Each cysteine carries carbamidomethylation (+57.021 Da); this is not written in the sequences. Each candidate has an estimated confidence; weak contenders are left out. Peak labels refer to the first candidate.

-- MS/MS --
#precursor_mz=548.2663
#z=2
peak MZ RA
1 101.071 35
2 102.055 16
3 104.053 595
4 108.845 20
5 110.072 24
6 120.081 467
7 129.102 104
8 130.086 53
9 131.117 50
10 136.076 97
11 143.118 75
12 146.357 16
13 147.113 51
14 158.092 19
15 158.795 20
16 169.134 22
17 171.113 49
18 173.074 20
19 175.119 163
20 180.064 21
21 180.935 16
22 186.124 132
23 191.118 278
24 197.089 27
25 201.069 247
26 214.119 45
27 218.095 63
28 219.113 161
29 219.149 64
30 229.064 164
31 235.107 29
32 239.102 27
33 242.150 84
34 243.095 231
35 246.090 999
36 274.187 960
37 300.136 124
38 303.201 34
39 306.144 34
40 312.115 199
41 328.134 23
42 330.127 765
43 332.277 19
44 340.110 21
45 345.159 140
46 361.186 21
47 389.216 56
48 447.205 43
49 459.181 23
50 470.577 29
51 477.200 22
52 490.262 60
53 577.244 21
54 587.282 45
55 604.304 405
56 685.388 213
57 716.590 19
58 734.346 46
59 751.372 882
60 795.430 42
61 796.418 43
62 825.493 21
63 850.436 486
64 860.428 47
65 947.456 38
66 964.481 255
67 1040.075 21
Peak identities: y1 +R at 175.119 | y2 +V at 274.187 | y3 +D at 389.216 | y4 +T at 490.262 | y5 +N at 604.304 | y6 +F at 751.372 | y7 +V at 850.436 | y8 +N at 964.481 | b2 +MN at 246.090 | b3 +V at 345.159 | y1-NH3 at 158.092 | y5-NH3 at 587.282 | y6-NH3 at 734.346 | y8-NH3 at 947.456 | b2-NH3 at 229.064 | b3-NH3 at 328.134 | a2 at 218.095 | int. NV-CO at 186.124 | int. NV at 214.119 | int. NVF at 361.186 | M immonium at 104.053 | F immonium at 120.081
Possible peptides:
1) MNVFNTDVR | 0.99
Calculated mass: 1094.5179 Da; Precursor error: +0.2 ppm; Intensity explained: 63%; Protein: Calcium-transporting ATPase (atp2a1, Q642Z0); Protein positions: 452-460; Measured neutral mass: 1094.518 Da

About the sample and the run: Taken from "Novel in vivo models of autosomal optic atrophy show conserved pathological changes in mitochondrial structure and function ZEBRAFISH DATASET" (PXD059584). In terms of species, the sample is from Danio rerio. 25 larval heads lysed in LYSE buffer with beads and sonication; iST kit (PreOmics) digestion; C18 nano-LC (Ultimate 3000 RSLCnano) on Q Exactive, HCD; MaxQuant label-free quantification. The sample: material: larval heads. Protein cleavage by trypsin. These spectra were measured on Q Exactive. The peak lists were processed by MaxQuant, which moves fragments of known charge to their 1+ m/z.